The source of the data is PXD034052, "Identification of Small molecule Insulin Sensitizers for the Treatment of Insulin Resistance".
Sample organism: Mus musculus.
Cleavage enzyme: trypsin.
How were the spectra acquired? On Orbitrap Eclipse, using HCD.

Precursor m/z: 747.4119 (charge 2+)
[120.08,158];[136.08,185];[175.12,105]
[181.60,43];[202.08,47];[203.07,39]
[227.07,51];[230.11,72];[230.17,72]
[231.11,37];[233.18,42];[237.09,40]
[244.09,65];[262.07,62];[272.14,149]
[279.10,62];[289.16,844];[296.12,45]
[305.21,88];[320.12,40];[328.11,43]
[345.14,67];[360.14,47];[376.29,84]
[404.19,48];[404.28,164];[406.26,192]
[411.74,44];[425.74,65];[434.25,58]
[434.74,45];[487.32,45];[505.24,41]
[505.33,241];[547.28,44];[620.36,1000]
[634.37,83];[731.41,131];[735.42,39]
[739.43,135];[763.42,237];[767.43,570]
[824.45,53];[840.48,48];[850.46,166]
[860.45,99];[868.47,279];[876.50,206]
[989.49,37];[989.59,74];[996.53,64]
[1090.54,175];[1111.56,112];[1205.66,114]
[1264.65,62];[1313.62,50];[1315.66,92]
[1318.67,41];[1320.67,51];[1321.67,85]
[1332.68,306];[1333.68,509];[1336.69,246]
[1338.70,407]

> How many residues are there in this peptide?
10 residues.

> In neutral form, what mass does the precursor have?
Result 1492.809 Da; calc: (m/z − 1.00728) × 2.

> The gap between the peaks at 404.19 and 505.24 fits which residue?
It works out to 101.05, which fits threonine (T) (residue mass 101.05).

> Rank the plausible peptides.
[TMTpro]-VTEELLTDNR
Match confidence: near certain
Runners-up: n/a

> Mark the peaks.
289.16 = y2; 505.33 = b2; 763.42 = b4; 876.50 = b5; 1090.54 = y9; 404.28 = b1; 272.14 = y2-NH3; 731.41 = y6; 1205.66 = b8; 175.12 = y1; 860.45 = y7; 305.21 = whole tag; 376.29 = a1; 634.37 = b3; 989.59 = b6; 404.19 = y3; 360.14 = TEE internal; 487.32 = b2-H2O; 505.24 = y4; 735.42 = a4; 989.49 = y8